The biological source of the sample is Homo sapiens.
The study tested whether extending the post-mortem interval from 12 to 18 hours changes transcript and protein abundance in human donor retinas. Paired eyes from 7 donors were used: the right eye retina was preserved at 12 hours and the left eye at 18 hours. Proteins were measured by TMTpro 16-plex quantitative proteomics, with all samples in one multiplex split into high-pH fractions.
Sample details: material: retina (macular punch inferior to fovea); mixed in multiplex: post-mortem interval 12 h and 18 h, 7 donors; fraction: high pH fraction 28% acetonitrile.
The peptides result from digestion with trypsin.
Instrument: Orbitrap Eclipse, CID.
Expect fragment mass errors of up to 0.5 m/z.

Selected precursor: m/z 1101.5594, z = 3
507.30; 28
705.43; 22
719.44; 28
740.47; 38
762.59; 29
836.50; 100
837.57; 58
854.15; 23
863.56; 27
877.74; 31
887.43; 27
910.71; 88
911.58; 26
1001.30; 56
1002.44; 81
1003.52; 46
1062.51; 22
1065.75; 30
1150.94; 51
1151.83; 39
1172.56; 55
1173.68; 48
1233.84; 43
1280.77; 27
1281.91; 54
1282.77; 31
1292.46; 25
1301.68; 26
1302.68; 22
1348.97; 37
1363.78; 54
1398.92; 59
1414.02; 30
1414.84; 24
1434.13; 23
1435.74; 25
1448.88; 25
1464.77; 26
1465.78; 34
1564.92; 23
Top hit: [TMTpro]-TLSSSTQASIEIDSLYEGIDFYTSITR with an M+1 precursor, 75%; alternatively [TMTpro]-TLSSSTQ[Deamidated]ASIEIDSLYEGIDFYTSITR, 5%
Measured neutral mass: 3301.656 Da (M+1 peak)
Peak annotations for the leading candidate:
ion	m/z
b(11)++	705.43
y(6)+	740.47
b(14)-H2O++	854.15
y(7)+	887.43
b(15)-H2O++	910.71
b(16)++	1001.30
y(8)+	1002.44
y(8)+ iso1	1003.52
b(8)-H2O+	1062.51
b(17)++	1065.75
b(19)++	1150.94
y(10)+	1172.56
y(10)+ iso1	1173.68
b(10)+	1280.77
b(21)++	1281.91
y(11)+	1301.68
y(11)+ iso1	1302.68
y(24)++	1348.97
b(23)++	1414.02
y(26)++	1448.88
y(12)+	1464.77